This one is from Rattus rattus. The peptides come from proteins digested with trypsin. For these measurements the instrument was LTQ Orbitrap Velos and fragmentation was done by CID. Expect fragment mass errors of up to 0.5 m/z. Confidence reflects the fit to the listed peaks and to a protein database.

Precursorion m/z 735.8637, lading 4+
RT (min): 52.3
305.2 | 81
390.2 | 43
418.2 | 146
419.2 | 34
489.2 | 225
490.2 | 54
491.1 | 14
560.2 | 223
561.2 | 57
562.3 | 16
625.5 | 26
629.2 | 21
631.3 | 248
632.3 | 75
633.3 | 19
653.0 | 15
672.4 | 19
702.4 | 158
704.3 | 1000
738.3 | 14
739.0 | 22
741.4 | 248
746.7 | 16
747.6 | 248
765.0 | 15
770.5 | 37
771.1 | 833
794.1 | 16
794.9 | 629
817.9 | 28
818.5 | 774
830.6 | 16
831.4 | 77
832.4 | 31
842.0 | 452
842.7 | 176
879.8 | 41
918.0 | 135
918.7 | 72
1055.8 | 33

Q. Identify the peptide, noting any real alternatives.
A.
1. (+42.01)-M(+15.99)DLAAAAEPGAGSQHPEVRDEVAEK(+304.21) [confident]

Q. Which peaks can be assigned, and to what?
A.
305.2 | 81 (b2+)
390.2 | 43 (a3+)
418.2 | 146 (b3+)
419.2 | 34 (b3+ 13C)
489.2 | 225 (b4+)
490.2 | 54 (b4+ 13C)
491.1 | 14 (unassigned)
560.2 | 223 (b5+)
561.2 | 57 (b5+ 13C)
562.3 | 16 (unassigned)
625.5 | 26 (y8++)
629.2 | 21 (y14+++)
631.3 | 248 (b6+)
632.3 | 75 (b6+ 13C)
633.3 | 19 (unassigned)
653.0 | 15 (unassigned)
672.4 | 19 (unassigned)
702.4 | 158 (b7+)
704.3 | 1000 (y17+++)
738.3 | 14 (unassigned)
739.0 | 22 (unassigned)
741.4 | 248 (y18-H2O+++ or y18-NH3+++)
746.7 | 16 (unassigned)
747.6 | 248 (unassigned)
765.0 | 15 (unassigned)
770.5 | 37 (unassigned)
771.1 | 833 (y19+++)
794.1 | 16 (unassigned)
794.9 | 629 (y20+++)
817.9 | 28 (unassigned)
818.5 | 774 (y21+++)
830.6 | 16 (unassigned)
831.4 | 77 (b8+)
832.4 | 31 (b8+ 13C)
842.0 | 452 (y22+++)
842.7 | 176 (unassigned)
879.8 | 41 (unassigned)
918.0 | 135 (y24+++)
918.7 | 72 (unassigned)
1055.8 | 33 (y17++)